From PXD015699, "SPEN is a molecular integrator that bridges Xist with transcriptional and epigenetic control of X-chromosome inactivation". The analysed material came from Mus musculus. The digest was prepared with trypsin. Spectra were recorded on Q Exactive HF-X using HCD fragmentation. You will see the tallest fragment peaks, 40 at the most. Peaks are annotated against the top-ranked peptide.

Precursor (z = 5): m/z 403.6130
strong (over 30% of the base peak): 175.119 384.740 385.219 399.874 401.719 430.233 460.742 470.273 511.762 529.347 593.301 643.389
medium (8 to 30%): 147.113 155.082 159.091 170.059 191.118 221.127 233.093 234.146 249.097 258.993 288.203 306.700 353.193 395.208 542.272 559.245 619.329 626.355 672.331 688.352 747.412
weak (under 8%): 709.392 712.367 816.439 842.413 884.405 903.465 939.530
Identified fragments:
175.12  y1
353.19  y6++
401.72  y7++
430.23  y8++
511.76  y9++
712.37  y14++
688.35  y6-NH3
816.44  b8-H2O
First choice: HRPLSVGSSAYGPGYRPGR, high, 90%
Elemental formula: C88H136N30O25
Theoretical neutral mass: 2013.0293 Da
Matched intensity: 31%
Backbone bonds with an ion: 6 of 18
Source protein: Protein Shroom3 (Shroom3, Q9QXN0)
Location: 786-804